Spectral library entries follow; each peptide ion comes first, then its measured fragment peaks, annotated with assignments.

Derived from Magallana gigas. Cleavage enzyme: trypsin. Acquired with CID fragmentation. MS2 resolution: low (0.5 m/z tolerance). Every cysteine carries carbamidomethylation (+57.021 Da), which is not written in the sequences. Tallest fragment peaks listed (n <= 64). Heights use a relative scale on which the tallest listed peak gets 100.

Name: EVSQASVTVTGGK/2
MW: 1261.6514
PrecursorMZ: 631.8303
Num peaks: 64
261.2 10 y3+
284.2 9
301.2 13
362.3 28 y4+
400.3 19
403.3 10
414.3 16
426.2 17 b4-H2O+
461.3 15 y5+
468.3 11
485.3 9
486.3 9
497.3 33 b5-H2O+
498.3 12
509.2 8
515.3 20 b5+
516.3 8 b5+ M+1
517.7 43 y11++
518.4 16
524.2 36
533.4 9
561.3 8
562.3 55 y6+
563.3 15 y6+ M+1
566.3 11
567.4 9
584.3 11 b6-H2O+
585.1 8
587.3 23
588.4 16
596.4 13
598.5 11
599.6 11
602.4 9 b6+
604.5 9
605.4 18
611.6 10
612.5 10
613.5 67
614.4 70
615.4 16
618.8 8
619.7 8
620.6 12
622.1 72
623.0 100 precursor-H2O++
623.9 10
661.3 32 y7+
665.4 22
683.3 16 b7-H2O+
689.5 8
748.4 77 y8+
749.5 23 y8+ M+1
772.4 9
784.5 9
819.5 53 y9+
820.5 18 y9+ M+1
842.2 10
864.2 10
865.4 16
947.5 11 y10+
984.4 10
1034.5 29 y11+
1035.6 13 y11+ M+1
ID confidence: almost certain, 99%

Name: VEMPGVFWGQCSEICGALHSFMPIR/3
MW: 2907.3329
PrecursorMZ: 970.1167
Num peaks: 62
613.3 2
760.4 2
765.9 1
775.3 1
809.5 1
827.6 1
844.8 1
850.7 100 y22+++
851.5 3
887.5 1
888.5 2
889.4 1
894.4 45 y23+++
895.2 4
900.5 2
915.4 1
920.0 2
921.7 1
922.7 1
931.5 1
932.5 3
934.9 1
936.2 2
937.1 4
940.7 1
941.5 1
944.7 2
945.6 2
946.5 3 b8+
947.6 1 b8+ M+1
949.5 1
952.3 2
953.3 2
956.8 4
961.2 1
982.1 4 y17++
983.0 2
1050.1 1
1060.6 2
1067.6 2
1075.2 14 y18++
1076.1 3
1083.3 1
1086.5 1
1094.5 1
1110.1 1
1116.3 2
1138.1 1
1148.7 23 y19++
1149.5 7
1159.6 1
1173.2 2
1198.3 2
1199.1 1
1202.8 2
1226.8 3 y21++
1227.7 1
1275.3 27 y22++
1276.1 10
1340.9 3 y23++
1341.8 2
1348.3 1
ID confidence: almost certain, 99%

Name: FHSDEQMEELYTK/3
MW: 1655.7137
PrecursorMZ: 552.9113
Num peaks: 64
248.2 5 y2+
329.1 3
329.8 5
363.9 4
372.8 17 b6++
391.9 9 y6++
400.3 7
411.3 14 y3+
415.8 6
420.5 4
429.6 10
438.3 24 b7++
439.3 5
448.3 4
457.4 22 y7++
494.0 11
502.8 32 b8++
517.1 6
521.2 6
524.3 12 y4+
526.4 3
527.4 3
531.4 7
534.4 6
535.4 11
538.9 16
540.4 7
541.2 15
543.3 100
544.3 9
567.3 8 b9++
583.6 6
586.3 4
609.8 4
615.4 7
616.3 7 b5+
617.4 4 b5+ M+1
623.9 20 b10++
625.9 4
644.5 4
653.4 33 y5+
654.5 7 y5+ M+1
696.6 3
701.2 4
702.0 4
705.5 12 b11++
722.1 6
744.3 21 b6+
745.4 6 b6+ M+1
747.4 3
755.7 9 y12++ or b12++
756.4 7
764.3 4
765.7 7
766.5 5
774.7 4
775.6 5
782.4 32 y6+
783.4 11 y6+ M+1
801.5 3
875.4 9 b7+
876.5 4 b7+ M+1
913.4 14 y7+
914.4 4 y7+ M+1
ID confidence: almost certain, 99%

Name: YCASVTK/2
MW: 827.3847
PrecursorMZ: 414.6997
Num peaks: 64
129.1 2
130.1 1
136.0 10
147.1 3 y1+
181.0 15
216.1 1
233.1 1
240.2 1
248.1 4 y2+
296.2 5 a2+
304.2 4
307.2 12
308.2 1
315.3 1
324.1 37 b2+
325.2 5
327.2 2
333.3 3 y6++
336.4 1
360.4 2
369.2 1
371.5 3
380.0 2
383.5 1
386.3 1
387.3 1
388.5 1
392.4 2
395.2 4 b3+
396.4 6
397.5 22
398.2 8
399.0 1
400.1 1
401.0 2
403.0 9
403.9 2
405.5 33 precursor-H2O++
406.3 15
407.2 1
408.2 3
429.3 3
434.3 9 y4+
435.3 1 y4+ M+1
450.2 2
472.2 1
482.2 1
487.3 1
493.4 1
504.3 1
505.3 100 y5+
506.2 20 y5+ M+1
514.3 7
515.3 2
539.2 1
554.2 1
563.1 1
581.3 2
613.4 2
640.3 2
665.3 19 y6+
666.3 6 y6+ M+1
682.3 3 b6+
683.4 1 b6+ M+1
ID confidence: almost certain, 99%

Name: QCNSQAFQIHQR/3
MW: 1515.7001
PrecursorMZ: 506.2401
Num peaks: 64
175.1 3 y1+
219.1 2
271.1 2
272.1 4
303.2 2 y2+
332.4 4
341.4 3
386.2 2
393.8 7
397.4 2
403.9 2
410.4 2
413.3 2
414.9 10 y6++
421.4 10
440.3 6 y3+
441.3 3
449.4 1
450.4 18 y7++
451.4 2
455.1 2
458.3 6
462.4 2
471.2 2
472.6 2
473.3 6
484.0 2
486.2 3
488.2 5
489.3 17
490.4 3
494.5 16
495.1 41
497.3 9
498.3 2
500.3 100 precursor-H2O+++
514.4 4 y8++
530.9 1
549.2 2
553.3 4 y4+
554.4 2 y4+ M+1
557.9 9 y9++
559.0 2
561.1 2
569.7 2
584.4 2
598.6 3
599.2 2
600.1 2
601.2 2
606.4 4
610.4 4
615.0 17 y10++
615.9 5
619.3 4
619.9 2
671.3 4
672.3 5
673.3 2
681.4 3 y5+
682.4 2 y5+ M+1
694.9 2 y11++
786.4 2
819.4 1
ID confidence: almost certain, 99%

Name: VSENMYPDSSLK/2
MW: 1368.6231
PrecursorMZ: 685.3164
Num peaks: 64
357.3 5
430.2 7 b4+
434.3 5 y4+
470.4 8
475.4 9
516.3 5
520.3 5
526.3 5
538.4 4
543.3 5 b5-H2O+
544.3 11 b5-NH3+
561.3 16 b5+
592.3 6 y10++
592.9 4
604.2 7
607.2 5
618.5 9
620.5 6
628.9 8
631.4 5
633.7 6
636.0 15 y11++
637.1 4
640.6 5
646.4 83 y6+
647.4 22 y6+ M+1
649.6 8
652.1 8
654.0 8
658.1 9
659.0 6
661.1 5
662.2 7
663.0 8
666.6 12
667.6 34
668.5 16
672.5 6
673.5 6
674.1 5
675.6 57
676.7 100 precursor-H2O++
706.4 9 b6-H2O+
707.3 13 b6-NH3+
718.1 5
724.3 16 b6+
725.4 4 b6+ M+1
761.4 9
809.5 73 y7+
810.5 23 y7+ M+1
827.8 7
850.5 8
896.4 7
940.5 13 y8+
941.5 5 y8+ M+1
978.6 6
981.5 5
982.5 8
1054.5 11 y9+
1055.6 6 y9+ M+1
1093.5 27 b10-NH3+
1129.6 13
1130.6 6
1161.6 5
ID confidence: almost certain, 99%